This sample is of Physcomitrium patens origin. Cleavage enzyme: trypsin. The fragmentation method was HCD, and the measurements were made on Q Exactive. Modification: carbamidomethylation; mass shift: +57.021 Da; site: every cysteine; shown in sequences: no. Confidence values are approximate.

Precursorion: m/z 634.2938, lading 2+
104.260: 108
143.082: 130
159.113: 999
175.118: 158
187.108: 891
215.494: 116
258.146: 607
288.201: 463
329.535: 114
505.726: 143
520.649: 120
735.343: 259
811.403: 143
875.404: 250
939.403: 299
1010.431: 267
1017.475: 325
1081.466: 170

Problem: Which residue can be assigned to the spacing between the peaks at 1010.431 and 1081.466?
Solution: Gap 71.035: alanine (A), residue mass 71.037.

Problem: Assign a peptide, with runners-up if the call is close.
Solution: {"SVAAGM(ox)NAM(ox)DLR": "high"}

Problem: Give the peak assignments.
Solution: [(175.118, "y1"), (288.201, "y2"), (735.343, "y6"), (939.403, "y8"), (1010.431, "y9"), (505.726, "y9++"), (1081.466, "y10"), (187.108, "b2"), (258.146, "b3"), (875.404, "y8-CH4SO"), (1017.475, "y10-CH4SO"), (159.113, "a2"), (143.082, "internal AA")]

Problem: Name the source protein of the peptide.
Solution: Uncharacterized protein (LOC112273125, A0A2K1IVR4), residues 135 to 146; number of other genes with the same peptide: 3.

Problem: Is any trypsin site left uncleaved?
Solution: It has none.